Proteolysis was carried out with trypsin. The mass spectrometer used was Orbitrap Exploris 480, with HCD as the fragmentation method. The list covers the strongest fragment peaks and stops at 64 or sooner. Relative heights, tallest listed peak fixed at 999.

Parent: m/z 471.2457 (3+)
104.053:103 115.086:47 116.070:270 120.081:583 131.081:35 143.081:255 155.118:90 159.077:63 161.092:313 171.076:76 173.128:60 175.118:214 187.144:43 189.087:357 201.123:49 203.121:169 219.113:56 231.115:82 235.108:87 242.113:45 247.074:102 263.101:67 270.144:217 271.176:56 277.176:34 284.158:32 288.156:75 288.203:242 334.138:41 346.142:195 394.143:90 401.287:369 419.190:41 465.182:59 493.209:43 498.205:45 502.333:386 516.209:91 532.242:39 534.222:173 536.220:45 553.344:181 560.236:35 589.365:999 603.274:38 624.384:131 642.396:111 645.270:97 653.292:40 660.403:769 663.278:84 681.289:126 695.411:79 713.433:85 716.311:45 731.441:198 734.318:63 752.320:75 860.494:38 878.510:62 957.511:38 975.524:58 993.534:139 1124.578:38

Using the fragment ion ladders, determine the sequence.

Precursor neutral mass is 1410.715 Da (m/z 471.2457, charge state 3+).

From a start of water plus a proton (19.018), the y ions read from the C-terminal end:
y1 175.118: +156.100 = R
y2 288.203: +113.085 = L/I
y3 401.287: +113.084 = L/I
y4 502.333: +101.046 = T
y5 589.365: +87.032 = S
y6 660.403: +71.038 = A
y7 731.441: +71.038 = A
y8 878.510: +147.069 = F
y9 993.534: +115.024 = D
y10 1124.578: +131.044 = M
Spacing between the final y ion and MH+: 287.14 = possibly M + R, or T + W

From the N-terminus, the b series, with one proton (1.007) as its origin:
b2 189.087: +188.080 = possibly G + M, or S + T
b3 288.156: +99.069 = V
b5 534.222: +246.066 = possibly D + M
b6 681.289: +147.067 = F
b7 752.320: +71.031 = A

That gives <gap 188.080>VMDFAASTLLR; these steps do not settle the rest. Each L may be isoleucine.

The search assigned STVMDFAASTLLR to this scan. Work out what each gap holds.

ST accounts for the 188.080 gap (calc. 188.080).
The peptide's calculated mass is 1410.718 Da.

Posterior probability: 99%
Peak annotations: 175.118 = y1; 288.203 = y2; 401.287 = y3; 502.333 = y4; 589.365 = y5; 660.403 = y6; 731.441 = y7; 878.510 = y8; 993.534 = y9; 1124.578 = y10; 189.087 = b2; 288.156 = b3; 534.222 = b5; 681.289 = b6; 752.320 = b7; 271.176 = y2-17; 642.396 = y6-18; 713.433 = y7-18; 860.494 = y8-18; 975.524 = y9-18; 171.076 = b2-18; 270.144 = b3-18; 516.209 = b5-18; 663.278 = b6-18; 734.318 = b7-18; 161.092 = a2; 653.292 = a6; 115.086 = int(AA-28); 131.081 = int(AS-28); 143.081 = int(AA); 159.077 = int(AS); 173.128 = int(TV-28); 201.123 = int(TV); 203.121 = int(VM-28); 219.113 = int(FA); 231.115 = int(VM); 235.108 = int(DF-28); 247.074 = int(MD); 263.101 = int(DF); 334.138 = int(DFA); 346.142 = int(VMD); 394.143 = int(MDF); 465.182 = int(MDFA); 493.209 = int(VMDF); 104.053 = imm M; 120.081 = imm F